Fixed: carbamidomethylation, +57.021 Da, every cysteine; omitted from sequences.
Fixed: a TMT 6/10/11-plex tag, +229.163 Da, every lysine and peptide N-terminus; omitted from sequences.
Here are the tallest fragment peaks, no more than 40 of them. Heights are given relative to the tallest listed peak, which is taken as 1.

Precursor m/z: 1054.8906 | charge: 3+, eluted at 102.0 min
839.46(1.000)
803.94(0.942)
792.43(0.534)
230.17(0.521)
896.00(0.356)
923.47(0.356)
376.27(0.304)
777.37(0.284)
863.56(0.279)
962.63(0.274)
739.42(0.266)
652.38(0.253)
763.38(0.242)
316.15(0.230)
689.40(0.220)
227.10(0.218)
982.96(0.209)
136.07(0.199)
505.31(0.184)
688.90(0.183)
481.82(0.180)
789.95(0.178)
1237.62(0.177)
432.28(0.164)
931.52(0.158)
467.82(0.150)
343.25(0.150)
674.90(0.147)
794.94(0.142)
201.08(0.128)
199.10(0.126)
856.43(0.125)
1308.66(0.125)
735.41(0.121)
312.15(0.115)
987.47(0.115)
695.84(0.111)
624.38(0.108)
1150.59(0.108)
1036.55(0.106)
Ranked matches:
  IYKVPSTETEALASNLMGM[Oxidation]FEK (0.95)
Molecular formula: C133[13C]12H235N28[15N]3O42S2; Precursor mass error: -14.6 ppm; Bonds covered: 15 of 21; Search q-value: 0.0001; Species: Mus musculus
Peak labels: 136.07 is imm Y, 201.08 is int(EA), 230.17 is intact tag, 343.25 is b1+, 376.27 is y1+, 432.28 is b3++, 481.82 is b4++, 505.31 is y2+, 624.38 is b7++, 652.38 is y3+, 688.90 is b8++, 689.40 is b8++ M+1, 735.41 is y4-CH4SO+, 739.42 is b9++, 792.43 is y5-CH4SO+, 794.94 is b10-H2O++, 803.94 is b10++, 839.46 is b11++, 856.43 is y5+, 863.56 is b3+, 896.00 is b12++, 923.47 is y6-CH4SO+, 931.52 is b13++, 962.63 is b4+, 987.47 is y6+, 1036.55 is y7-CH4SO+, 1150.59 is y8-CH4SO+, 1237.62 is y9-CH4SO+, 1308.66 is y10-CH4SO+

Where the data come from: Species: Mus musculus. Conditions of this sample: run type: fraction series; material: striatum; mixed conditions: vehicle + L-dopa and sitagliptin + L-dopa; fraction: fraction 01. The digest was prepared with trypsin. Data were collected with HCD fragmentation on Orbitrap Exploris 240.